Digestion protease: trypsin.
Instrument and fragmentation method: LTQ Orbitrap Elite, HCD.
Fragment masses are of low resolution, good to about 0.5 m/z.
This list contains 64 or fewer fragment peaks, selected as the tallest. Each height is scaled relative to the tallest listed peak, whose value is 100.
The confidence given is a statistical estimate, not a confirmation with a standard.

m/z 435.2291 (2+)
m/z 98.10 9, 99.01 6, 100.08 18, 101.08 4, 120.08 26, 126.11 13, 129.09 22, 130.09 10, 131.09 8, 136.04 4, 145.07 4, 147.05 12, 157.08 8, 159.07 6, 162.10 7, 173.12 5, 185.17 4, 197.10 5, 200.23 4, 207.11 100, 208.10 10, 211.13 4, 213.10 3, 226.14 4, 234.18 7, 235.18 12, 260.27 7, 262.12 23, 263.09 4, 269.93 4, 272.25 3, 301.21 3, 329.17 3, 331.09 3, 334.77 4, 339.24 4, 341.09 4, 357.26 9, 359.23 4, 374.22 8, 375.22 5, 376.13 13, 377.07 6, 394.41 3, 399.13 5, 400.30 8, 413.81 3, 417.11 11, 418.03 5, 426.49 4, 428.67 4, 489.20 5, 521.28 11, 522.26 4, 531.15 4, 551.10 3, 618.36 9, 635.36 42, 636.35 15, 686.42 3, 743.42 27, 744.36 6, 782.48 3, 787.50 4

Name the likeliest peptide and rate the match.
SFNFNIK [confident, 99%]

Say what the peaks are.
147.05 y1; 260.27 y2; 374.22 y3; 521.28 y4; 635.36 y5; 782.48 y6; 235.18 b2; 129.09 y1-H2O; 357.26 y3-NH3; 618.36 y5-NH3; 331.09 b3-H2O; 207.11 a2; 120.08 imm(F); 522.26 y4 13C; 636.35 y5 13C

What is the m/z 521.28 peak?
The peak at m/z 521.28 is the ion y4, which here means the last 4 residues (FNIK), charge 1+.